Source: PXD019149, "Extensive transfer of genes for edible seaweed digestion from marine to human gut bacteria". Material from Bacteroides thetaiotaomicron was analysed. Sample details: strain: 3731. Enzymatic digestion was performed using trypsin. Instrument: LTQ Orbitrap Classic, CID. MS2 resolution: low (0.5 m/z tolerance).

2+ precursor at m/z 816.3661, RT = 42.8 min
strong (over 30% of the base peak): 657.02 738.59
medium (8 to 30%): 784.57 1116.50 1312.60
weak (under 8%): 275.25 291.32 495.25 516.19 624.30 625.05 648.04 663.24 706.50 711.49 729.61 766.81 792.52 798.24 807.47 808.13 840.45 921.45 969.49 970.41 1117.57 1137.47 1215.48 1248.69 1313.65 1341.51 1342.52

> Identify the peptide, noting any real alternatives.
VGYPVM[+15.9949]EESEGFSGK - 0.99

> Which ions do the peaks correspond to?
291.32 -> y3 | 495.25 -> y5 | 624.30 -> y6 | 648.04 -> y12-H2O++ | 657.02 -> y12++ | 711.49 -> y7 | 738.59 -> y13++ | 840.45 -> y8 | 921.45 -> b8 | 969.49 -> y9 | 970.41 -> y9 M+1 | 1116.50 -> y10 | 1117.57 -> y10 M+1 | 1137.47 -> b10 | 1215.48 -> y11 | 1312.60 -> y12 | 1341.51 -> b12 | 1342.52 -> b12 M+1